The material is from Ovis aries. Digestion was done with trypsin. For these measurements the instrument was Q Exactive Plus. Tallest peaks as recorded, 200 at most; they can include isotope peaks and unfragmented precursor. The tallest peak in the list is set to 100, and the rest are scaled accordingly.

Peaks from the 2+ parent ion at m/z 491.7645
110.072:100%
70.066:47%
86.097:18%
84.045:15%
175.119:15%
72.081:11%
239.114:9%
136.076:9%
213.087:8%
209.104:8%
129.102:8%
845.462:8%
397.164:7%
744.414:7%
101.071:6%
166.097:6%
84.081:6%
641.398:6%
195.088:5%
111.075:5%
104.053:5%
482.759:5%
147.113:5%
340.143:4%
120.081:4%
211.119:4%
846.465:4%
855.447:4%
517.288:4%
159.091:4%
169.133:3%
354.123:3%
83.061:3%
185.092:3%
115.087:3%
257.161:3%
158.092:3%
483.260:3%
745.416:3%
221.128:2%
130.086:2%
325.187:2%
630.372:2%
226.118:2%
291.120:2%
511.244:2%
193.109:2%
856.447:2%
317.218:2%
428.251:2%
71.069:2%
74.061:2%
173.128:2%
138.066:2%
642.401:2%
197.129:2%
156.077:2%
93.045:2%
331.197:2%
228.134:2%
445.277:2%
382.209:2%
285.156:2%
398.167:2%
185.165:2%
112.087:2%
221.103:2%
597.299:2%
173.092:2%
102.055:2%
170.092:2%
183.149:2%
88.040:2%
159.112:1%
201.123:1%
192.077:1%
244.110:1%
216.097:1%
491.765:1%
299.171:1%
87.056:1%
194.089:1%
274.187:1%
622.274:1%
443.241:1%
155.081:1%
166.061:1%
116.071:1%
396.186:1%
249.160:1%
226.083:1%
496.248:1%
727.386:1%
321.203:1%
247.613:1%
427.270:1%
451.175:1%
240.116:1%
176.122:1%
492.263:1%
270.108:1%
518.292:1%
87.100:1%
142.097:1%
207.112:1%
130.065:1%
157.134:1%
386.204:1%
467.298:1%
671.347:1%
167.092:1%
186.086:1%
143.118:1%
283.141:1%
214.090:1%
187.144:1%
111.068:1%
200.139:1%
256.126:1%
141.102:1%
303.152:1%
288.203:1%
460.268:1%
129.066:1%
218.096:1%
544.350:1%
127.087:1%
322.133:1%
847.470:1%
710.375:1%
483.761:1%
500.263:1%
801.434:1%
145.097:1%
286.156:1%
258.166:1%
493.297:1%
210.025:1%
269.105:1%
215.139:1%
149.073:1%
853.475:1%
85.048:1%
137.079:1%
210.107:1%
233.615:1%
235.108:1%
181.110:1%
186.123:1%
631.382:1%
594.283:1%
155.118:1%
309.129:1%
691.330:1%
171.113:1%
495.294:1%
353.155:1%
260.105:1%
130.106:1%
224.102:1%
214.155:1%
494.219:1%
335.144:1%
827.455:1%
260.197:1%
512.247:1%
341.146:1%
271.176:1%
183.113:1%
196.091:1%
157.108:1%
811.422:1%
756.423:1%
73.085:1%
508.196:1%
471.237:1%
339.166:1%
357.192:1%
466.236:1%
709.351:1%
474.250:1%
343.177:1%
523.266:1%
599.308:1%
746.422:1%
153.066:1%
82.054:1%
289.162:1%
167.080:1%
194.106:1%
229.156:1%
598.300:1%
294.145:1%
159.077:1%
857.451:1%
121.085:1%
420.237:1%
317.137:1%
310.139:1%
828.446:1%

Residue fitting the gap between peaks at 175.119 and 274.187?
They sit 99.068 apart, and that matches valine (V) (residue mass 99.068).

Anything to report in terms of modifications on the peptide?
No reportable modification.

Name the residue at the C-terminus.
Arginine [R].

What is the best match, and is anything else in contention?
HTNLGWVR (99%)

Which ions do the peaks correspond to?
175.119 [y1]; 274.187 [y2]; 460.268 [y3]; 517.288 [y4]; 630.372 [y5]; 744.414 [y6]; 845.462 [y7]; 239.114 [b2]; 353.155 [b3]; 466.236 [b4]; 523.266 [b5]; 157.108 [y1-H2O]; 158.092 [y1-NH3]; 257.161 [y2-NH3]; 443.241 [y3-NH3]; 500.263 [y4-NH3]; 727.386 [y6-NH3]; 827.455 [y7-H2O]; 221.103 [b2-H2O]; 335.144 [b3-H2O]; 691.330 [b6-H2O]; 211.119 [a2]; 482.759 [p-H2O++]; 491.765 [p++]; 143.118 [LG-CO internal]; 171.113 [LG internal]; 200.139 [NL-CO internal]; 216.097 [TN internal]; 228.134 [NL internal]; 285.156 [NLG internal]; 286.156 [WV internal]; 343.177 [GWV internal]; 357.192 [LGW internal]; 386.204 [TNLG internal]; 471.237 [NLGW internal]; 72.081 [imm V]; 74.061 [imm T]; 86.097 [imm L/I]; 87.056 [imm N]; 110.072 [imm H]; 112.087 [imm R-NH3]; 159.091 [imm W]; 73.085 [imm V 13C]; 87.100 [imm L/I 13C]; 111.075 [imm H 13C]; 176.122 [y1 13C]; 240.116 [b2 13C]; 258.166 [y2-NH3 13C]; 483.260 [p-H2O++ 13C]; 483.761 [p-H2O++ 13C2]; 492.263 [p++ 13C]; 518.292 [y4 13C]; 745.416 [y6 13C]; 746.422 [y6 13C2]; 846.465 [y7 13C]; 847.470 [y7 13C2]

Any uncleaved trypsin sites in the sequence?
It has none.

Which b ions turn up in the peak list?
b2, b3, b4 and b5.